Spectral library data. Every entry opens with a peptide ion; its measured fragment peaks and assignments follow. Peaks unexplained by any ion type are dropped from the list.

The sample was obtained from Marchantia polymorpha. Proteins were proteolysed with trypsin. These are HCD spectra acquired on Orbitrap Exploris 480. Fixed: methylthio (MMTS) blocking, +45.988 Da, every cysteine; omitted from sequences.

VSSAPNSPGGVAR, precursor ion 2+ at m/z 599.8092
159.113	9 a2
169.097	6 b2-H2O
175.119	38 y1
187.107	11 b2
212.103	14 internal PGG
256.129	30 b3-H2O
274.140	5 b3
299.135	9 internal PNS
327.166	9 b4-H2O
419.218	5 y9-NH3^2
427.727	31 y9^2
556.319	31 y6
643.351	18 y7
757.395	18 y8
837.423	5 y9-NH3
854.446	100 y9
925.486	6 y10
1012.511	15 y11
1099.545	8 y12
Estimated probability: 99%

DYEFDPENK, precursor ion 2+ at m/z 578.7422
120.080	5 immonium F
129.102	16 y1-H2O
130.086	2 y1-NH3
136.075	24 immonium Y
147.112	6 y1
185.092	2 internal DP-CO
199.107	3 internal PE-CO
213.087	1 internal DP
227.102	9 internal PE
243.145	2 y2-H2O
244.129	5 y4^2
251.102	100 a2
261.087	3 b2-H2O
261.155	19 y2
265.117	2 internal YE-CO
279.097	16 b2
293.113	2 internal YE
341.145	6 internal PEN
342.127	6 internal DPE
372.187	2 y3-H2O
390.197	2 y3
408.139	2 b3
469.239	2 y4-H2O
470.220	5 y4-NH3
487.250	35 y4
602.277	4 y5
749.347	4 y6
878.390	2 y7
Estimated probability: 99%

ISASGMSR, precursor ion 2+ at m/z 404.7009
131.081	6 internal SA-CO
158.092	3 y1-NH3
159.076	5 internal SA
173.128	22 a2
175.119	9 y1
183.113	13 b2-H2O
198.087	2 internal ASG-H2O
201.123	14 b2
216.098	1 internal ASG
245.124	6 y2-NH3
254.150	4 b3-H2O
262.151	2 y2
276.101	1 internal SGM
303.131	1 internal SASG
363.132	1 internal SGMS
376.165	2 y3-NH3
393.192	2 y3
433.186	2 y4-NH3
450.212	12 y4
519.235	2 y5-H2O
520.215	2 y5-NH3
537.244	30 y5
590.270	4 y6-H2O
591.256	2 y6-NH3
608.281	54 y6
677.303	10 y7-H2O
695.313	100 y7
Estimated probability: 99%